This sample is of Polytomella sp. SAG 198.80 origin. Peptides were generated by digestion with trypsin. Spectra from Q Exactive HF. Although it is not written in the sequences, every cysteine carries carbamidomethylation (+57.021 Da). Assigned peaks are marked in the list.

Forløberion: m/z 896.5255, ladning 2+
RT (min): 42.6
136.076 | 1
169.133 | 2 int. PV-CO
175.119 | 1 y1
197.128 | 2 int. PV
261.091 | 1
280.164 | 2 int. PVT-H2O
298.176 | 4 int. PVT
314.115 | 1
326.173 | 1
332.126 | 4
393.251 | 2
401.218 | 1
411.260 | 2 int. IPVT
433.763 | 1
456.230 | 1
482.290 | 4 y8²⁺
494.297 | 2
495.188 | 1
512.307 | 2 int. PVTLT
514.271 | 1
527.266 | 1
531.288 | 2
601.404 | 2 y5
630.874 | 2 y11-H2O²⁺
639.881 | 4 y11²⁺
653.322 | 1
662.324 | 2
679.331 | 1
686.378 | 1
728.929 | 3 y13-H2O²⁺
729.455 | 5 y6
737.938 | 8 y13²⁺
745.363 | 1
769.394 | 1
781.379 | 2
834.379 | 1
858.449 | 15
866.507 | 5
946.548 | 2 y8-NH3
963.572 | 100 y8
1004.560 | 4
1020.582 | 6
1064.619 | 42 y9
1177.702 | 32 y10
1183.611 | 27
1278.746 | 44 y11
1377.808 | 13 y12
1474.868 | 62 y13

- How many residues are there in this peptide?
  The peptide is 16 residues long.

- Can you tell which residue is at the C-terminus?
  That is arginine (R).

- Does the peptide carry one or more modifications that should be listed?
  No, nothing to report.

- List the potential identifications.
  FGIPVTLTPHQSIILR
Probability: 99%
Apparently also in the isolation window: EMAYIPLDPVMQAQGK [z=2] - b2 261.091, b3 332.126, b4 495.188, y5 531.288, y6 662.324, y8 858.449, y11 1183.611